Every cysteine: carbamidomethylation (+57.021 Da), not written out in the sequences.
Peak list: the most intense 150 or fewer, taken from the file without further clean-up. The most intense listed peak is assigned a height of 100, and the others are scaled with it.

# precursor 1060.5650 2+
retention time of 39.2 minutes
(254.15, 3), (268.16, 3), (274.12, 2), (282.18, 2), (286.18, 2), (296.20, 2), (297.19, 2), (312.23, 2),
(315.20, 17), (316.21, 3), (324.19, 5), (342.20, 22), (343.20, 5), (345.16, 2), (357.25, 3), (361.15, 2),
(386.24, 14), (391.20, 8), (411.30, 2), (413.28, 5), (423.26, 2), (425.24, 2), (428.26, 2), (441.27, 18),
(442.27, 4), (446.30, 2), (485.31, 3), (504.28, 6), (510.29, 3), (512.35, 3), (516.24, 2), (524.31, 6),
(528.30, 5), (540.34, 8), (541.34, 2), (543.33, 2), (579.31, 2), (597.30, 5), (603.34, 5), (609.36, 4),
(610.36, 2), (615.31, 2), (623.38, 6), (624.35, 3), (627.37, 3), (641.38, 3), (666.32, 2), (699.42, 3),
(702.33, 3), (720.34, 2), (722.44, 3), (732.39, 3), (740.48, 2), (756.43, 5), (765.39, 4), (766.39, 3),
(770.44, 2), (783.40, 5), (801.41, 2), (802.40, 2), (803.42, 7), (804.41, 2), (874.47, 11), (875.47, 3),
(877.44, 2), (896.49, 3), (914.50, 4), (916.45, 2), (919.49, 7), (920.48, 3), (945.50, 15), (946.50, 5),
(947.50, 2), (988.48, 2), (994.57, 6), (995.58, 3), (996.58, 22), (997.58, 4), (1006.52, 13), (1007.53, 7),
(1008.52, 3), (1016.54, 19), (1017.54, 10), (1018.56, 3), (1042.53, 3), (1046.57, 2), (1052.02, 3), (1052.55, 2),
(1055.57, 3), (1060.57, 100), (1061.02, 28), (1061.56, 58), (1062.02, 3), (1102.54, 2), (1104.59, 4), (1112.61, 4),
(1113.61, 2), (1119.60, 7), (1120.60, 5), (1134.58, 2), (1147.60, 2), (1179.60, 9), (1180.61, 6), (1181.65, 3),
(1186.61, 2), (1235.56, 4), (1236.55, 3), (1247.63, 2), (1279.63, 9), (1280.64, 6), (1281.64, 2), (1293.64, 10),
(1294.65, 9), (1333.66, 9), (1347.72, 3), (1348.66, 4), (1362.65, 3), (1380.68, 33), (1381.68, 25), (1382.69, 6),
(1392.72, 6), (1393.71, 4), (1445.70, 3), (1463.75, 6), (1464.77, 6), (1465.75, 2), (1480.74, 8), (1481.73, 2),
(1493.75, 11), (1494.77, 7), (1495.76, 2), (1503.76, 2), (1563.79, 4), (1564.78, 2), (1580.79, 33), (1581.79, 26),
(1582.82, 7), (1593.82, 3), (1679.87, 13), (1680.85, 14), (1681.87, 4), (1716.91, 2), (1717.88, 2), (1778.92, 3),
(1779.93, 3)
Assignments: 1060.57 is precursor(2+), 1580.79 is y(15), 1380.68 is y(13), 1581.79 is y(15) M+1, 1381.68 is y(13) M+1, 342.20 is b(3), 1016.54 is y(10), 441.27 is b(4), 945.50 is y(9), 1679.87 is y(16), 1493.75 is y(14), 874.47 is y(8), 1017.54 is y(10) M+1, 1293.64 is y(12), 1179.60 is y(11), 1294.65 is y(12) M+1, 391.20 is y(3), 540.34 is b(5), 803.42 is y(7), 1494.77 is y(14) M+1, 504.28 is y(4), 1382.69 is y(13) M+2, 946.50 is y(9) M+1, 603.34 is y(5), 413.28 is a(4), 324.19 is b(3)-H2O, 343.20 is b(3) M+1, 609.36 is b(6)-H2O, 1563.79 is y(15)-NH3, 442.27 is b(4) M+1, 1104.59 is b(10), 732.39 is y(6), 1779.93 is y(17) M+1, 627.37 is b(6), 1778.92 is y(17), 722.44 is b(7)-H2O, 1362.65 is y(13)-H2O, 512.35 is a(5), 875.47 is y(8) M+1, 268.16 is int(VVS-H2O), 1495.76 is y(14) M+2, 423.26 is b(4)-H2O, 947.50 is y(9) M+2, 1564.78 is y(15)-NH3 M+1, 541.34 is b(5) M+1, 411.30 is int(LVVV), 312.23 is int(LVV), 286.18 is int(VVS)
Possible peptides:
1) ELVVVSLSNYAAAAEVLSER - 99%
Modified residues: none; Molecular formula: C93H154N24O32; Monoisotopic mass: 2119.1161 Da; Mass error: -0.3 ppm; Explained intensity: 51%; Bond coverage: 15 of 19; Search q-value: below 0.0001; From protein: NADP oxidoreductase, coenzyme F420-dependent (MXAN_2154, Q1DAE6); Position in protein: 65-84; Protein's organism: Myxococcus xanthus; Neutral mass: 2119.115 Da; Order not shown by the fragments: E1-V3, S18-R20

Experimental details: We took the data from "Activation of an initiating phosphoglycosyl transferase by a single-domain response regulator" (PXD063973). organism=Myxococcus xanthus DK 1622. Sample details: strain: DK1622 background; material: cells. The digestion used trypsin. The instrument in this experiment was Orbitrap Exploris 480; ions were fragmented by HCD.